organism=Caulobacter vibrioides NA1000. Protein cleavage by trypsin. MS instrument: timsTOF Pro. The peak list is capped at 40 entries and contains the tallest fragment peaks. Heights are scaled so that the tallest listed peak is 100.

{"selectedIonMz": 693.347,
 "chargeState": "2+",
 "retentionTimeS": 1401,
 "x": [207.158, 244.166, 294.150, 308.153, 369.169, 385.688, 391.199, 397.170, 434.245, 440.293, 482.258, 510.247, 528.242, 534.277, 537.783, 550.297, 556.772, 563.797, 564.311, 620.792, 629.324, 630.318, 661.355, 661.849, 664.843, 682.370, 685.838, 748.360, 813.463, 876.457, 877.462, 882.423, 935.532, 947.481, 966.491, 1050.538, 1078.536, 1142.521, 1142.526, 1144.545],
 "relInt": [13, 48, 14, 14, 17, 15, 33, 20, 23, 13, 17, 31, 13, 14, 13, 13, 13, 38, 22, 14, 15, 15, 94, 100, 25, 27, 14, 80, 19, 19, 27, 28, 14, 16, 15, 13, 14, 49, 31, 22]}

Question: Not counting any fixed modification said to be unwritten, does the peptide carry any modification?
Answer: Yes - oxidation on M10.

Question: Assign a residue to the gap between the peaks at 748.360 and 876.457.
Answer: Observed 128.097, residue mass 128.095, matched to lysine (K).

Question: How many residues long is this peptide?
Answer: It contains 12 residues.

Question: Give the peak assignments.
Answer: 244.166 -> y2+ +PK; 391.199 -> y3+ +M[Oxidation]; 748.360 -> y6+ +DEL; 876.457 -> y7+ +K; 563.797 -> y9++ +HL; 629.324 -> y10++ +M; 664.843 -> y11++ +A; 397.170 -> b4+; 510.247 -> b5+ +L; 882.423 -> b8+ +KDE; 1142.526 -> b10+ +LM[Oxidation]; 1078.536 -> b10-CH4SO+; 482.258 -> a5+; 661.355 -> precursor-CH4SO++

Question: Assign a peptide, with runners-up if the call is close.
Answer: GAMHLKDELM[Oxidation]PK
Conf.: very high
Next best: nothing close

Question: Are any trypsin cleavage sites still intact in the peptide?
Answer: The missed-cleavage count is 1, with no cut after K6.

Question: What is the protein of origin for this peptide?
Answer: Argininosuccinate synthase (argG, B8GXL9), residues 303 to 314.

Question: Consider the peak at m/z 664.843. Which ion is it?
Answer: The peak at m/z 664.843 is the ion y11++, which here means the last 11 residues (AMHLKDELMPK), charge 2+.

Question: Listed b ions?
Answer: b4, b5, b8 and b10.